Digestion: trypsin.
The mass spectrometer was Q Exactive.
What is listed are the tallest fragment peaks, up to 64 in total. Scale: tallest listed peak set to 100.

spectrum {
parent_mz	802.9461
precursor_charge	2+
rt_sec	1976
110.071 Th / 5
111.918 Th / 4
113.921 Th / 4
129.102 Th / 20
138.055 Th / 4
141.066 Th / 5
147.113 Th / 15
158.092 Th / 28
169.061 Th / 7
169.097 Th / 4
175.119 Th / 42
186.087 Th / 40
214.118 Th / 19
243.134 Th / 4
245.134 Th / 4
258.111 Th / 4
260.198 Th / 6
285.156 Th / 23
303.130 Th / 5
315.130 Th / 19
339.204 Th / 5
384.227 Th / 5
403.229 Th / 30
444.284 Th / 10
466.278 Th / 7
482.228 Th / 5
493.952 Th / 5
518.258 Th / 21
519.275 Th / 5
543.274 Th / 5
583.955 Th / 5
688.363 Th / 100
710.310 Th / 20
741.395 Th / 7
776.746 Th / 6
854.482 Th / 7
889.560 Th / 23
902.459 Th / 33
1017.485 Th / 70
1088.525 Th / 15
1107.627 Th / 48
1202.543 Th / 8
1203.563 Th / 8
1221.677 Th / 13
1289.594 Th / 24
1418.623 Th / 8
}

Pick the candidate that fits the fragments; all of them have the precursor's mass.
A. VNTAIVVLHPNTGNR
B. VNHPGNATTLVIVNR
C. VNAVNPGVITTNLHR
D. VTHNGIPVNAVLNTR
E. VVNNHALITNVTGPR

The answer is C.

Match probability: 0.99
Fragment annotation:
110.071  imm. H
158.092  y1-17
175.119  y1
214.118  b2
285.156  b3
384.227  b4
741.395  y6
854.482  y7
1107.627  y10
1221.677  y11
Apparently also in the isolation window: NAESNADVDGLDLDR (2+, m/z 802.36): b2 186.087, b3 315.130, y3 403.229, y4 518.258, y6 688.363, y8 902.459, y9 1017.485, y10 1088.525, y12 1289.594